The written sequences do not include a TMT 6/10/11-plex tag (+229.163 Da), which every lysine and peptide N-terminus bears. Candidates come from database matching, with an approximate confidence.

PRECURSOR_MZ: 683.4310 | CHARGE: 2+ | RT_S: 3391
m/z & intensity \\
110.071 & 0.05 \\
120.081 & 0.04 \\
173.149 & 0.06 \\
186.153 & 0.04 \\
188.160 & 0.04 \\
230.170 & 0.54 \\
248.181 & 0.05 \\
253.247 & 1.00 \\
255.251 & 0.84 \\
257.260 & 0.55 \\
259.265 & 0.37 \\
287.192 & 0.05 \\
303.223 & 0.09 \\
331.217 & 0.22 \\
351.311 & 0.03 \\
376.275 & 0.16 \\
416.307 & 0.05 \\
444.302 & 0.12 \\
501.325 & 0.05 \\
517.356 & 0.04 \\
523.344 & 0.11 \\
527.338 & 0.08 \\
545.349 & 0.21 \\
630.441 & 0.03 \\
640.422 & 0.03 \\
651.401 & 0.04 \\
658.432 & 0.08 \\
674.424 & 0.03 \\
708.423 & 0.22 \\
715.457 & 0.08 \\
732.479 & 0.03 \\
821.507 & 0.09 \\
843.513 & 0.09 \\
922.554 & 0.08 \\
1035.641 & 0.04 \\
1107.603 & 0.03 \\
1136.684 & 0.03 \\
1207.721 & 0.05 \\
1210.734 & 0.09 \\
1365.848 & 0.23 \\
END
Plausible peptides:
#1 TLTIGQFK (secure, 99%)
Monoisotopic mass: 1364.8433 Da | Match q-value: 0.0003 | Precursor neutral mass: 1364.847 Da | Order not shown by the fragments: none
What each peak is:
  230.17 intact tag
  1365.85 p
  331.22 b1
  708.42 y4
  545.35 b3
  376.28 y1
  444.30 b2
  523.34 y2
  843.51 b6
  303.22 a1
  821.51 y5
  658.43 b4
  715.46 b5
  922.55 y6
  527.34 b3-18
  416.31 a2
  517.36 a3
  651.40 y3
  1035.64 y7
  120.08 immonium F
  640.42 b4-18
  674.42 p-18^2
  630.44 a4

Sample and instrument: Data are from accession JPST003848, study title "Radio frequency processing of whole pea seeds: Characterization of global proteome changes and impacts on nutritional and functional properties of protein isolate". Sample source (organism): Lathyrus oleraceus subsp. oleraceus. Sample details: material: seed protein isolate. The peptides result from digestion with trypsin. Which instrument? Q Exactive.